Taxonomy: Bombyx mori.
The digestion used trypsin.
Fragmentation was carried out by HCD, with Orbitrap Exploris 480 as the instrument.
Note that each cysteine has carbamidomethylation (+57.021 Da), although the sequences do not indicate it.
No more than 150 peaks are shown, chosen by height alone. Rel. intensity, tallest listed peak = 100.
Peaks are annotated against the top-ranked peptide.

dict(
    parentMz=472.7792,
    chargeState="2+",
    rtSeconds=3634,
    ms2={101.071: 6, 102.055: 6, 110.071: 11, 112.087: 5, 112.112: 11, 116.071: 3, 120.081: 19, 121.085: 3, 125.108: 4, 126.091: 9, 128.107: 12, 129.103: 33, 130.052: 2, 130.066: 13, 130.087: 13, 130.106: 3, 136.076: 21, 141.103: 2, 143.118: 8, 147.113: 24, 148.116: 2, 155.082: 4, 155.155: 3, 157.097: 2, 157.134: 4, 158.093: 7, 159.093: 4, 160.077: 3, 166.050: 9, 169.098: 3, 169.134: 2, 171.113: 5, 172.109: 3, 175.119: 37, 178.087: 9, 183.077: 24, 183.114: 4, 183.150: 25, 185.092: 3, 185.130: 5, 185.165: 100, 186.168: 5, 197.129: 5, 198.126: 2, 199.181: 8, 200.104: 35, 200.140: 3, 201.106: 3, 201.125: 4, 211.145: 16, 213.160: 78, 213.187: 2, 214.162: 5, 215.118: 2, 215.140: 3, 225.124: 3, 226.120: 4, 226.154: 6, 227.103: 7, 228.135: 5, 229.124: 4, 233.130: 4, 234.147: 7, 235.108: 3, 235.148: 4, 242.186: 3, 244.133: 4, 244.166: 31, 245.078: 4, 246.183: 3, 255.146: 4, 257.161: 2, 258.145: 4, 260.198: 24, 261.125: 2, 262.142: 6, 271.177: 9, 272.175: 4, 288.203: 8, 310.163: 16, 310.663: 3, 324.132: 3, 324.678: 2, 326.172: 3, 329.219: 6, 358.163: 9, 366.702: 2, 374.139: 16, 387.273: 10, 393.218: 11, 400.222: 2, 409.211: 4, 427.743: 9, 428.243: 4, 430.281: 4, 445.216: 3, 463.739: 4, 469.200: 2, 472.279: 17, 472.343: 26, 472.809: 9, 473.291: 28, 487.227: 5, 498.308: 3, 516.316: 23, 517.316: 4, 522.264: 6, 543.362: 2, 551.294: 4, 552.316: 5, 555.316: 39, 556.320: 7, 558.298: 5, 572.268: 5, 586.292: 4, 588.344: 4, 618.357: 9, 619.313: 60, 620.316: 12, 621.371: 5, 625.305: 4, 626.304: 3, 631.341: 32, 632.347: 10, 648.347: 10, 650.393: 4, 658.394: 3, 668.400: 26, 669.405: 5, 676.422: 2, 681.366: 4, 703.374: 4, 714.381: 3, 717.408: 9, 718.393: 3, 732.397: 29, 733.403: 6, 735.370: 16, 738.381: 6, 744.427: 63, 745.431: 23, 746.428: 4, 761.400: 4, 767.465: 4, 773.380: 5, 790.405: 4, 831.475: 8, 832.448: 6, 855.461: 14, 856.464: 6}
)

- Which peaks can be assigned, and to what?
  a2 = 185.165, b2 = 213.160, y5 = 619.313, y5-CH4SO = 555.316, y1-H2O = 129.103, y6 = 732.397, y6-CH4SO = 668.400, y1 = 147.113, y5²⁺ = 310.163, internal PEM(ox) = 374.139, y1-NH3 = 130.087, y5+i = 620.316, y3 = 393.218, y7 = 831.475, y5-CH4SO+i = 556.320, imm(E) = 102.055, y6+i = 733.403, y3-CH4SO = 329.219, y4 = 522.264, b2+i = 214.162, y6-CH4SO+i = 669.405, a2+i = 186.168, internal LPEM(ox) = 487.227, y7-CH4SO = 767.465, b6-H2O = 681.366, y2 = 246.183, y6-H2O = 714.381, y5²⁺+i = 310.663, y1+i = 148.116, y6²⁺ = 366.702

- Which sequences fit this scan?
  IVLPEM(ox)VK - 99%

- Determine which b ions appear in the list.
  b2.

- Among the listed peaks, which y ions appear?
  y1, y2, y3, y4, y5, y6 and y7.

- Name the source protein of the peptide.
  Steroid dehydrogenase (A0A8R2QYZ4), residues 169 to 176 (shared; other genes: 1).

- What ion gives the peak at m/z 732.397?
  m/z 732.397 is labelled y6, which refers to the last 6 residues (LPEMVK), charge 1+.